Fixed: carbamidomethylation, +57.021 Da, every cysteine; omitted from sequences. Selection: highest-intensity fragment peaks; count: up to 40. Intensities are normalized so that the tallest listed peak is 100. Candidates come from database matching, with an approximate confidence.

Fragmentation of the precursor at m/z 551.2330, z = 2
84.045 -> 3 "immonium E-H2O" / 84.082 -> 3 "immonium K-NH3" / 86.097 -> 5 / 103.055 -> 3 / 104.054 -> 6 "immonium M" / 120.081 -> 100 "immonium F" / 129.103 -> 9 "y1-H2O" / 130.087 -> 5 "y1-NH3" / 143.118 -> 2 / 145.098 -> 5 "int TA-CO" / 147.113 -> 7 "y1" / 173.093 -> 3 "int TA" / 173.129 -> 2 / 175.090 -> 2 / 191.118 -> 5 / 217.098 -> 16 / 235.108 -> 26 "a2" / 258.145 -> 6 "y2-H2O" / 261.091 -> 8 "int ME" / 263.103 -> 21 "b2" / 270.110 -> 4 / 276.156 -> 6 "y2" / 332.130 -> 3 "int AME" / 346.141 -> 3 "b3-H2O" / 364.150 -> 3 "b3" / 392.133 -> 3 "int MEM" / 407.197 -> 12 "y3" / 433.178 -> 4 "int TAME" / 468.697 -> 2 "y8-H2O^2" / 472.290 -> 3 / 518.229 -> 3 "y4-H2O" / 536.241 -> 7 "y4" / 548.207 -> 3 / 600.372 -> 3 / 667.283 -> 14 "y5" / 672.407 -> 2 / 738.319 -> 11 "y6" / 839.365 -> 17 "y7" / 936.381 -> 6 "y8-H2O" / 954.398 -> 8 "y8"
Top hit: FDTAMEMEK, very strong, 99%
Modifications: none
Calculated monoisotopic mass: 1100.4518 Da
Intensity explained: 86%
Cleavages seen: 8 of 8
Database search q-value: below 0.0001
Neutral mass: 1100.451 Da
Residues the ladder does not order: none

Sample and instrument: Organism: Fusarium graminearum. Sample details: extract: stress granule-enriched fraction. Digestion was done with trypsin. MS used: Q Exactive.